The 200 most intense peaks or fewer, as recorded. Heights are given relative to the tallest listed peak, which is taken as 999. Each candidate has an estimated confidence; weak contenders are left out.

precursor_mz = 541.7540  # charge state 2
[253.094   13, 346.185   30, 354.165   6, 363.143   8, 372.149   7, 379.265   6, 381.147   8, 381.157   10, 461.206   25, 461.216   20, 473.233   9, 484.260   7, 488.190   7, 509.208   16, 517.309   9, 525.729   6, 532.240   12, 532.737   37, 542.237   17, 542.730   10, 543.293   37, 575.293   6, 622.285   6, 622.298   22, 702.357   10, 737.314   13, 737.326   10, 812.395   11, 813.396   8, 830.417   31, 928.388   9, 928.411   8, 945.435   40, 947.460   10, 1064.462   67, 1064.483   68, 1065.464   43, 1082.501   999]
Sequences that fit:
1. HDQQLDGNR, very strong
PTMs: none | Elemental formula: C42H67N17O17 | Mass error: +3.1 ppm | Matched intensity: 73% | Precursor neutral mass: 1081.493 Da | Order not fixed by the main ion series: G7-R9
Peak labels: 1082.50: p, 945.44: y8, 830.42: y7, 346.19: y3, 622.30: b5, 461.22: y4, 509.21: b4, 253.09: b2, 737.33: b6, 381.16: b3, 702.36: y6, 928.41: y8-NH3, 363.14: b3-H2O

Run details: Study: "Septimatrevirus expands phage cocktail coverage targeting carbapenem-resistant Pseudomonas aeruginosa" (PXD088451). Cleavage enzyme: trypsin. Note that the instrument was timsTOF HT.